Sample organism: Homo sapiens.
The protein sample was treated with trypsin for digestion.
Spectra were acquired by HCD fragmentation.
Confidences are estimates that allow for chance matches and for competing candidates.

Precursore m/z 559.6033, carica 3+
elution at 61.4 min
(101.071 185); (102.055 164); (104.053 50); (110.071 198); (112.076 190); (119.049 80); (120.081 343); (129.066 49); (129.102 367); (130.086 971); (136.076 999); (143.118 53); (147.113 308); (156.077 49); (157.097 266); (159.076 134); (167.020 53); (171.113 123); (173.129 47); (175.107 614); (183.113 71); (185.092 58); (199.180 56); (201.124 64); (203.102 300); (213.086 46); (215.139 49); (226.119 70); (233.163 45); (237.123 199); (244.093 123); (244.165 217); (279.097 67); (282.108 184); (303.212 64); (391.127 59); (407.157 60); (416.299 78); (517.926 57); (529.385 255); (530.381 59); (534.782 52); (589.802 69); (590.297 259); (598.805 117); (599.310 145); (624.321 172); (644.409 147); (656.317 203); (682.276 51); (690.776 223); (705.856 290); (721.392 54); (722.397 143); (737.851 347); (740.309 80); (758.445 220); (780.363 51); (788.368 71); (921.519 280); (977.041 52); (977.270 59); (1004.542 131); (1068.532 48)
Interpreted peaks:
147.113: y(1)+
303.212: y(2)+
416.299: y(3)+
529.385: y(4)+
644.409: y(5)+
758.445: y(6)+
921.519: y(7)+
1068.532: y(8)+
534.782: y(8)++
598.805: y(9)++
656.317: y(10)++
737.851: y(11)++
788.368: y(12)++
203.102: b(2)+
129.102: y(1)-H2O+
130.086: y(1)-NH3+
589.802: y(9)-H2O++
590.297: y(9)-NH3++
624.321: y(10)-CH4SO++
705.856: y(11)-CH4SO++
185.092: b(2)-H2O+
175.107: a(2)+
244.093: int. DQ
279.097: int. YD
391.127: int. DQM[+15.9949]
407.157: int. YDQ
101.071: immonium Q
104.053: immonium M
136.076: immonium Y
599.310: y(9)++ isotope
Putative peptide: TTYDQM[+15.9949]YNDLLRK
Assignment confidence: 0.99
PTMs: oxidation on M6 | Bonds covered: 12 of 12 | Protein match: RNA polymerase II subunit A C-terminal domain phosphatase SSU72 (SSU72, Q9NP77) | Taxon: Homo sapiens | Precursor neutral mass: 1675.788 Da | Residues the ladder does not order: none